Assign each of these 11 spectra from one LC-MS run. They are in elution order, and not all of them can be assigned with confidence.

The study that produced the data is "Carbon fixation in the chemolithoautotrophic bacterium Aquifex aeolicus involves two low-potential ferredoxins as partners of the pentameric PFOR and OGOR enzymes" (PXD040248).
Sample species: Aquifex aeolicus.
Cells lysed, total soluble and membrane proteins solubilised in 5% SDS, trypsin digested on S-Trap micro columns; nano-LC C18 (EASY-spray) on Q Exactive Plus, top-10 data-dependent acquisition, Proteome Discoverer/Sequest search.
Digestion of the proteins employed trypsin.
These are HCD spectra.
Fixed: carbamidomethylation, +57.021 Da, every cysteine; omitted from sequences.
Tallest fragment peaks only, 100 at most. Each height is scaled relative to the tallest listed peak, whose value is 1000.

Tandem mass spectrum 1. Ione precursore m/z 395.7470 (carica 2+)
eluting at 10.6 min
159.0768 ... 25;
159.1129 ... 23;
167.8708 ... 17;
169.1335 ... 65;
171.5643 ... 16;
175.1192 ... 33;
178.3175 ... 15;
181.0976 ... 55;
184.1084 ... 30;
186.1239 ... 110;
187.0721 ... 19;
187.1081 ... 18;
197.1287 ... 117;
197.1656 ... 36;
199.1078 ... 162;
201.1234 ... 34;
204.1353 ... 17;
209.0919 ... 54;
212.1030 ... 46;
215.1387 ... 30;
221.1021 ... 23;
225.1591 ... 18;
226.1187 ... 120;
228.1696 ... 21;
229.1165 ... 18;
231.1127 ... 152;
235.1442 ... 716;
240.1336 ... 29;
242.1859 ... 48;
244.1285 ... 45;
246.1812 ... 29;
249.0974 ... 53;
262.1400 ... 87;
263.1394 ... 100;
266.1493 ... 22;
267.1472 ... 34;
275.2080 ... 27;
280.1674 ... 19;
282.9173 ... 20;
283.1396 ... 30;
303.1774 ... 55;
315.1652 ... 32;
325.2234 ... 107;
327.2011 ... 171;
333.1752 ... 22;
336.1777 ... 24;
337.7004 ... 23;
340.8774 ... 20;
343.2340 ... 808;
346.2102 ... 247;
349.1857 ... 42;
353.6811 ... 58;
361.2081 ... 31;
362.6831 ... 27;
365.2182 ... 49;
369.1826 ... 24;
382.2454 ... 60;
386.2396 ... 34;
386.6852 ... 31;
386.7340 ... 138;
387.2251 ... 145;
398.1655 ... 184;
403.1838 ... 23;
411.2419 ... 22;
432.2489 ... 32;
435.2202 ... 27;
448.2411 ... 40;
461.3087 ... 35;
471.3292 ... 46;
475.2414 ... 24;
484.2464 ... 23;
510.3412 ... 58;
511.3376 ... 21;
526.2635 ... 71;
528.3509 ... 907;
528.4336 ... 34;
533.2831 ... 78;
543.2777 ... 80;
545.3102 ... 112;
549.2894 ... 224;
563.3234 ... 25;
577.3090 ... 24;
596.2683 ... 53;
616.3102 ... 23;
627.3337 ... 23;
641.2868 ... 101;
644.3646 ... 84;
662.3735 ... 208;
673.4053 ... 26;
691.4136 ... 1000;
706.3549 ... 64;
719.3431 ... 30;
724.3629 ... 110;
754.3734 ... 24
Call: VYGKPVK
Estimated probability: 90%
Other candidates: none found
Modified residues: none; Explained intensity: 53%; Bond coverage: 5 of 6
Assigned peaks: 691.41 y6 | 528.35 y5 | 343.23 y3 | 235.14 a2 | 346.21 y6++ | 197.13 internal-PV | 545.31 b5 | 186.12 internal-GK | 325.22 y3-H2O | 263.14 b2 | 169.13 internal-PV-CO | 382.25 internal-GKPV | 471.33 y4 | 349.19 internal-YGK | 246.18 y2 | 337.70 y6-NH3++ | 228.17 y2-H2O
Probable second peptide in the scan: KLTSVDK (2+, m/z 395.74): 242.19 b2 | 262.14 y2 | 361.21 y3 | 448.24 y4 | 549.29 y5 | 644.36 b6 | 662.37 y6

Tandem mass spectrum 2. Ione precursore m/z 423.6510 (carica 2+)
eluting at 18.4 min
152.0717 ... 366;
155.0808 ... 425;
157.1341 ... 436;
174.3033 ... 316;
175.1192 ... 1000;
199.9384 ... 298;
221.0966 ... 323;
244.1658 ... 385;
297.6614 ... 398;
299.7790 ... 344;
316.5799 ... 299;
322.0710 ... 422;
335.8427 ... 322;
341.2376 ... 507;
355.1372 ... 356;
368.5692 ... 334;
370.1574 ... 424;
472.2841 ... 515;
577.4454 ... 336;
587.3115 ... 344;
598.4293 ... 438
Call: unassigned

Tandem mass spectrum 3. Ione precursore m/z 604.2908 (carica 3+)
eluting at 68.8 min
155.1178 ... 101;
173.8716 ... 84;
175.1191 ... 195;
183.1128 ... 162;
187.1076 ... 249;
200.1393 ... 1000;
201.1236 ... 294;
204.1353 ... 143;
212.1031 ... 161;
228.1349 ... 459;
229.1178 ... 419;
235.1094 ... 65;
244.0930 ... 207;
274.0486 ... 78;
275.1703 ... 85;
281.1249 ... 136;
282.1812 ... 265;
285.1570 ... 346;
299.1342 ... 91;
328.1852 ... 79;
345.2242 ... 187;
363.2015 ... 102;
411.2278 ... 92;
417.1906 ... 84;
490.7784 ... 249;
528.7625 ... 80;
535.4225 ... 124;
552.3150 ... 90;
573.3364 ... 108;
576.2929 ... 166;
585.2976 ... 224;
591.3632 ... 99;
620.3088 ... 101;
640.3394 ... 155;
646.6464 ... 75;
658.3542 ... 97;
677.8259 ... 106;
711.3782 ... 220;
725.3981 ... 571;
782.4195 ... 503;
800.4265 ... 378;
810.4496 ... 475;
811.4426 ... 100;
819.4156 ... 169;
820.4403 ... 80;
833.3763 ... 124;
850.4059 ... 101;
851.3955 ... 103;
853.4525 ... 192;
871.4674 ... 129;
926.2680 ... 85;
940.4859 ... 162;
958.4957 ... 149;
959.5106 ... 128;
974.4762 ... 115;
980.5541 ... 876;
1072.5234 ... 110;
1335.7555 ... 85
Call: no peptide assigned
Seems to contain ions of: NIGIVAHIDAGK (2+, m/z 604.34): 204.14 y2 | 228.13 b2 | 275.17 y3 | 285.16 b3 | 640.34 y6 | 711.38 y7 | 810.45 y8 | 980.55 y10

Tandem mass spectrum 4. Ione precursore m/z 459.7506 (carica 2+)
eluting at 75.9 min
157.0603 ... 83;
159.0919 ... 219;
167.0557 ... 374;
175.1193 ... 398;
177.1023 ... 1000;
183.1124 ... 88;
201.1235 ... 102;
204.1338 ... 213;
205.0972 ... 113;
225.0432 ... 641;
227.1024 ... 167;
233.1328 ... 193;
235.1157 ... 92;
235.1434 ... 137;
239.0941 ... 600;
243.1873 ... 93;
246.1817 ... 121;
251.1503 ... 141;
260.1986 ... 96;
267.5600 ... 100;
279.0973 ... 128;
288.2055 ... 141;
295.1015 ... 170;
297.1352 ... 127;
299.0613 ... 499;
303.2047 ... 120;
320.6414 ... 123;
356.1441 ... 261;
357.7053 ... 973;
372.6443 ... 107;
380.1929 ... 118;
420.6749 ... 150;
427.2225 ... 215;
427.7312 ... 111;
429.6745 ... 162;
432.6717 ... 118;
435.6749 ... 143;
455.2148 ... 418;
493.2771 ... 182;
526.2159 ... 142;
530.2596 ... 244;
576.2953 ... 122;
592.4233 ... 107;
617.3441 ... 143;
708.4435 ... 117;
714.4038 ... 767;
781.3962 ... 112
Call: GFPEEVIK
Estimated probability: 30%
Other candidates: none found
Assigned peaks: 177.10 a2 | 357.71 y6++ | 714.40 y6 | 455.21 internal-PEEV | 356.14 internal-PEE | 205.10 b2 | 260.20 y2

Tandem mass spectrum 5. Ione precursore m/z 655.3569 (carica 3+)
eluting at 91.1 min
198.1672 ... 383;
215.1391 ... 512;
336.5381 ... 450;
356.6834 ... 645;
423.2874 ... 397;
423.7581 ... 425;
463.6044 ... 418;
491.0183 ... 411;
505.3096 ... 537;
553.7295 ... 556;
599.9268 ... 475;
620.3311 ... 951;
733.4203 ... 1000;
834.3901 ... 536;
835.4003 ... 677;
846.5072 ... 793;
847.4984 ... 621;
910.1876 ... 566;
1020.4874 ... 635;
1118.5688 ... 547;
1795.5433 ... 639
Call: YPFKPAEDAVIIDTTRK
Estimated probability: 90%
Other candidates: none found
Modified residues: none; Explained intensity: 35%; Bond coverage: 4 of 16
Assigned peaks: 733.42 y6 | 620.33 y5 | 846.51 y7 | 1118.57 b10 | 505.31 y4 | 423.76 y7++

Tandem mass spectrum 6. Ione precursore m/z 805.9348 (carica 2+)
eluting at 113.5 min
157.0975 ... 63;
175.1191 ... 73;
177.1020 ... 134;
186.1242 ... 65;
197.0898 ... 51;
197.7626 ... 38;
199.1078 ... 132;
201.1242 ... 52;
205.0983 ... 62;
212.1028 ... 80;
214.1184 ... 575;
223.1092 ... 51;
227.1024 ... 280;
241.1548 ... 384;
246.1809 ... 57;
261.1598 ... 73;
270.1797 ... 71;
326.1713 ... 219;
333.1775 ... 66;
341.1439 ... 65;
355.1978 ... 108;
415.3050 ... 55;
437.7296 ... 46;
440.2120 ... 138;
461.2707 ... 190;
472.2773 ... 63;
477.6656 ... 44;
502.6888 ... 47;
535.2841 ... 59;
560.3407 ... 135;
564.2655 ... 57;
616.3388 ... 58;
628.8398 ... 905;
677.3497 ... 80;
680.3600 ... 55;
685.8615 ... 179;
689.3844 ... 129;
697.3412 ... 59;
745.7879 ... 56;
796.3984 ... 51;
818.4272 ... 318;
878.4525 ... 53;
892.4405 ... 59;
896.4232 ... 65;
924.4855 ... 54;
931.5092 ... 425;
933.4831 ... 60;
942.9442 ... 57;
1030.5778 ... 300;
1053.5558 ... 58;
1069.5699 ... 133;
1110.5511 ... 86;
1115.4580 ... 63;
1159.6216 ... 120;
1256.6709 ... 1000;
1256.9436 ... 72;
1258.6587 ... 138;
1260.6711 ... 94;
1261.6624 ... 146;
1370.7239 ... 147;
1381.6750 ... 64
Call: none found

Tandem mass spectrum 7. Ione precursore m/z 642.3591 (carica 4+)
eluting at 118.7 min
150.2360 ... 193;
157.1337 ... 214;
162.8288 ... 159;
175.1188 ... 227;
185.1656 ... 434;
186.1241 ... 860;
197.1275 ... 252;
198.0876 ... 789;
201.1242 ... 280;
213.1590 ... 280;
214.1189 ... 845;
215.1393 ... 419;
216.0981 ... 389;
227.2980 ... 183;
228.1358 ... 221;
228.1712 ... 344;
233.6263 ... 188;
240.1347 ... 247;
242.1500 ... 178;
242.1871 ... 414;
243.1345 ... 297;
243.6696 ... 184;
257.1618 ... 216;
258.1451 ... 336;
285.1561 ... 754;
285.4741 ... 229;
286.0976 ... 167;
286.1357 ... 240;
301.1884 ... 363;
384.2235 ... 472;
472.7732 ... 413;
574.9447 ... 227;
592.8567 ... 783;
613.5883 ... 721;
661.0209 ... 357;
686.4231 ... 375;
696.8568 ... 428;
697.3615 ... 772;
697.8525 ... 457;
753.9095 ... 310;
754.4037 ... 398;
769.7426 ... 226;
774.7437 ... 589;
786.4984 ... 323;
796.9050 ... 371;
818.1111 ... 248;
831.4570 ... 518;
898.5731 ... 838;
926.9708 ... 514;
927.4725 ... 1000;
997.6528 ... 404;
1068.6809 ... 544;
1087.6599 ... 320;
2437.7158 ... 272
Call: no confident match
Seems to contain ions of: NVAVIVAQQVLK (2+, m/z 641.40): 214.12 b2 | 285.16 b3 | 384.22 b4 | 686.42 y6 | 898.57 y8 | 1068.68 y10

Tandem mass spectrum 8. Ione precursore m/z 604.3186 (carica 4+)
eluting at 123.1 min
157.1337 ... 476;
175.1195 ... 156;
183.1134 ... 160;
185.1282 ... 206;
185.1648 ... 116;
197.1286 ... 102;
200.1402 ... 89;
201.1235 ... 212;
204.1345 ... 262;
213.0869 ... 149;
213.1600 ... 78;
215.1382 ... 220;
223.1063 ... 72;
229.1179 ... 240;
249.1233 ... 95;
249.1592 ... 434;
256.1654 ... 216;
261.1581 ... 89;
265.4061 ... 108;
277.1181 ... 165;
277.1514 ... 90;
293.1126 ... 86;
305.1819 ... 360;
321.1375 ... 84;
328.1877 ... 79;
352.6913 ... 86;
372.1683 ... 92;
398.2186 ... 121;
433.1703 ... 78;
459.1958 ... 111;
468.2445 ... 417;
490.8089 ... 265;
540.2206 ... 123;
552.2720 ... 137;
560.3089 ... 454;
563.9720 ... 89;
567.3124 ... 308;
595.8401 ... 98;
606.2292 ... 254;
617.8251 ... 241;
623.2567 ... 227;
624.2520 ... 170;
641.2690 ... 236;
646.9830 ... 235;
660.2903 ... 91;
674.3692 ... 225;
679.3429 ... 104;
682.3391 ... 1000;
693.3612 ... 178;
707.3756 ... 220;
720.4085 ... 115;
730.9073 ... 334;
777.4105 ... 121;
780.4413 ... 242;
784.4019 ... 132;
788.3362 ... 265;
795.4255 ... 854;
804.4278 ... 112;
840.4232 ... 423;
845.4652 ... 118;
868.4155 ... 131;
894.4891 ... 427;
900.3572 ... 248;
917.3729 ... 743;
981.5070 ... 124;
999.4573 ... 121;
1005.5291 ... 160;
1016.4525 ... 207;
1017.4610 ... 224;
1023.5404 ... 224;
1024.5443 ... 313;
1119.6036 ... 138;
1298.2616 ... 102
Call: YIQGYTEVLIDPDKESLKFR
Estimated probability: 90%
Other candidates: none found
Modified residues: none; Explained intensity: 16%; Bond coverage: 8 of 19
Assigned peaks: 560.31 y9++ | 249.16 a2 | 730.91 y12++ | 780.44 y13++ | 617.83 y10++ | 674.37 y11++ | 1005.53 y17++ | 175.12 y1 | 1119.60 y9 | 277.15 b2

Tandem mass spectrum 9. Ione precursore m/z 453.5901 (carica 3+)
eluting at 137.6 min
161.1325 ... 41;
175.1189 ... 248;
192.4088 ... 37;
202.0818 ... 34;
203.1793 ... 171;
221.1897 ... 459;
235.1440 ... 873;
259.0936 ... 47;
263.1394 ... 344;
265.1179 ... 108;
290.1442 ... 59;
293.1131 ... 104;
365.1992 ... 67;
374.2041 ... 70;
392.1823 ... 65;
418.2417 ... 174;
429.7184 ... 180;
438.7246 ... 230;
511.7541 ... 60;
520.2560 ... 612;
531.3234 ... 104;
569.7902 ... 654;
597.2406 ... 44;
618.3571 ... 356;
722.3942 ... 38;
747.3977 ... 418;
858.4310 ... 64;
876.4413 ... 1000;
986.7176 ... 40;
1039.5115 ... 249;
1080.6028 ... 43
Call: no peptide assigned

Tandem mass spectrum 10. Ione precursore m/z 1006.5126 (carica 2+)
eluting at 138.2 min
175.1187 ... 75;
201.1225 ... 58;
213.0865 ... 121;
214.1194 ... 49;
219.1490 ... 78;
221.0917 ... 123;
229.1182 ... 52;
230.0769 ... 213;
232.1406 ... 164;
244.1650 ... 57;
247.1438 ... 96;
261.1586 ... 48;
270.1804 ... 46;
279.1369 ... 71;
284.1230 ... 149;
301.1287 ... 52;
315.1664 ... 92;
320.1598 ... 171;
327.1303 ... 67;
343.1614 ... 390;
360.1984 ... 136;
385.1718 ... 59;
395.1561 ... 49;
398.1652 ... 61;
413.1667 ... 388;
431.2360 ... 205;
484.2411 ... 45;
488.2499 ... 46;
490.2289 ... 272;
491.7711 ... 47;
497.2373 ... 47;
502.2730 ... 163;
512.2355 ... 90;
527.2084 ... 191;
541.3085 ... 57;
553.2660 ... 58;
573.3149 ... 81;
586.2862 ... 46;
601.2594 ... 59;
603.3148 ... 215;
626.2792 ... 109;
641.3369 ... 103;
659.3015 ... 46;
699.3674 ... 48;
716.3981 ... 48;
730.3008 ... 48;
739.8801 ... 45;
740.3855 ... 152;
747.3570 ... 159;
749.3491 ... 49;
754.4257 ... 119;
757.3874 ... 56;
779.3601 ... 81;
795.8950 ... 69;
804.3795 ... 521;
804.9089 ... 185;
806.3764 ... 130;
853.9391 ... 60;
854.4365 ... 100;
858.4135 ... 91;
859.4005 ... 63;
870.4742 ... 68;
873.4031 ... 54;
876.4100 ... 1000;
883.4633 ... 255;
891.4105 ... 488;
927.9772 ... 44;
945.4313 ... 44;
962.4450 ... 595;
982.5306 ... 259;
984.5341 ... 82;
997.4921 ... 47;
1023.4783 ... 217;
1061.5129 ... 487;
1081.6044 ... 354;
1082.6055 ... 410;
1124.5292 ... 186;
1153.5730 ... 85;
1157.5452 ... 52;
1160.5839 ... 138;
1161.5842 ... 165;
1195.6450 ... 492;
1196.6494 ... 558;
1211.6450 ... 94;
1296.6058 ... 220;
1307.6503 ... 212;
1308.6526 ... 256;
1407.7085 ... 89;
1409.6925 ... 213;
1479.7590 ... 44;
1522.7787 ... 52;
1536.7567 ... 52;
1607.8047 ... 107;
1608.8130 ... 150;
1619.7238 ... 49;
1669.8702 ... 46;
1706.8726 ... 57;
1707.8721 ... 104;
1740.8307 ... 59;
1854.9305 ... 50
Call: no reliable match

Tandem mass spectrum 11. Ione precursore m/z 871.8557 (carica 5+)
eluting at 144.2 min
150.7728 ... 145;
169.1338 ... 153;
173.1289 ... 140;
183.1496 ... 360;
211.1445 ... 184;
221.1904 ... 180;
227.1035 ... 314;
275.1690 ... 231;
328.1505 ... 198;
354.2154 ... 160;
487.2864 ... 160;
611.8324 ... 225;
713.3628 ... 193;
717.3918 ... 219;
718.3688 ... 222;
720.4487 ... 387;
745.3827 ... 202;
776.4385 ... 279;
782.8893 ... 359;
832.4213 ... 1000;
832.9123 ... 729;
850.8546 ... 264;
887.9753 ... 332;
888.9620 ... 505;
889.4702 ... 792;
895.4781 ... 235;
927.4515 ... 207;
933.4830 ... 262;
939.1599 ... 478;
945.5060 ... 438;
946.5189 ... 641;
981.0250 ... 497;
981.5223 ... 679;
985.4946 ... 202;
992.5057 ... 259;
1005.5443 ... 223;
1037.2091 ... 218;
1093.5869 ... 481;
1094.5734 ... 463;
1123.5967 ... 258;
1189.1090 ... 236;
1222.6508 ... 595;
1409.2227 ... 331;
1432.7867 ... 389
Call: none found